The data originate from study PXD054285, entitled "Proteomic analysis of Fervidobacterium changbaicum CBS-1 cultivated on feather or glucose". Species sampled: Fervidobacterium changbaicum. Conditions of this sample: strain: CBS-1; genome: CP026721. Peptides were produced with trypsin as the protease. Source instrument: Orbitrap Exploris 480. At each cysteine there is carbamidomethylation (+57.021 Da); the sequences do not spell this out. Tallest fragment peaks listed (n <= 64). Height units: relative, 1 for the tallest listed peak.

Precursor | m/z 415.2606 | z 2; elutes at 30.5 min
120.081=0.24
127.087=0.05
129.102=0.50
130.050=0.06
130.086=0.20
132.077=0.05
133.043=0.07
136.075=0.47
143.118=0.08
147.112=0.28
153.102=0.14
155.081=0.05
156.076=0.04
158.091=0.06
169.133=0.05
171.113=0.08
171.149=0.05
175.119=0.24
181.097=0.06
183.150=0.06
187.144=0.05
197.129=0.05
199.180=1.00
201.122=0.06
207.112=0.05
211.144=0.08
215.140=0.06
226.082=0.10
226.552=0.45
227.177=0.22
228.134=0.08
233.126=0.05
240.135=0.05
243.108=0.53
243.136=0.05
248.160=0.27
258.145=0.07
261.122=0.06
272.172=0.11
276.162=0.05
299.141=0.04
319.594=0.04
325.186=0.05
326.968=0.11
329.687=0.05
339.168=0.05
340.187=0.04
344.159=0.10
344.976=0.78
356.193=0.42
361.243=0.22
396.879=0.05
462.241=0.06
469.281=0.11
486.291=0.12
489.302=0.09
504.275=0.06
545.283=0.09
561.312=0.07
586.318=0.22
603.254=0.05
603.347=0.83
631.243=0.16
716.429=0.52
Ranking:
#1 LLNQITK (confidence 50%)
#2 ILNQITK (confidence 50%)
Precursor neutral mass: 828.507 Da
Annotation under the best match:
147.112  y1
248.160  y2
361.243  y3
489.302  y4
603.347  y5
716.429  y6
227.177  b2
469.281  b4
129.102  y1-H2O
130.086  y1-NH3
586.318  y5-NH3
199.180  a2
356.193  internal LNQ